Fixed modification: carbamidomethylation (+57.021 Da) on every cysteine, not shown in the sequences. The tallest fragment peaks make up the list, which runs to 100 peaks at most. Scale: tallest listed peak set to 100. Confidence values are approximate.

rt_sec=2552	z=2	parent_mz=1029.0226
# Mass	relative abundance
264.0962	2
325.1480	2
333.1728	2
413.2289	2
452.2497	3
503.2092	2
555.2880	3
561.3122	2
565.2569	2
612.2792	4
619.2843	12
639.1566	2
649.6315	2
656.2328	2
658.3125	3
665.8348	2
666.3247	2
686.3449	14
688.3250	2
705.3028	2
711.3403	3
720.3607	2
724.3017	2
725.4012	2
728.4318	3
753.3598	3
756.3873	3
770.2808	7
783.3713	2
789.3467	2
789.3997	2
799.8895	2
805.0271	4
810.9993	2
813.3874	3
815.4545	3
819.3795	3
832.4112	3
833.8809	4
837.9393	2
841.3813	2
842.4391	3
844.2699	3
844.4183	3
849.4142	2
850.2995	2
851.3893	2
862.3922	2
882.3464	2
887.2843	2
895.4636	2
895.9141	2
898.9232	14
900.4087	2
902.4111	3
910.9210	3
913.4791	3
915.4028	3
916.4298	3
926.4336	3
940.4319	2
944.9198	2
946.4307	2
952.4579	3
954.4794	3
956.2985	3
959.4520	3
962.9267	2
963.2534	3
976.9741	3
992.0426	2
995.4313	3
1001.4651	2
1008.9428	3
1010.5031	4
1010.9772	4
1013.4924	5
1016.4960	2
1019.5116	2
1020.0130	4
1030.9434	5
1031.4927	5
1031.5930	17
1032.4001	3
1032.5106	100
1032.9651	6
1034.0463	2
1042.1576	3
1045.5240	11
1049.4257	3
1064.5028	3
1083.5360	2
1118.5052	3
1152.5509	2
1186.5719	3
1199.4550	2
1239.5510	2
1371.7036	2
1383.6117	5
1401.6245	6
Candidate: [Gln->pyro-Glu]-QFKAEVSVLSLADMFFNK (tentative)
Ion assignments:
y4 555.2880
b6 686.3449
prec-H2O²⁺ 1020.0130
b13 1371.7036

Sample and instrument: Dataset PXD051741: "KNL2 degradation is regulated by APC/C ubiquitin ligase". The sample was prepared from Arabidopsis thaliana. Digestion enzyme: trypsin. Tandem mass spectra were obtained on maXis.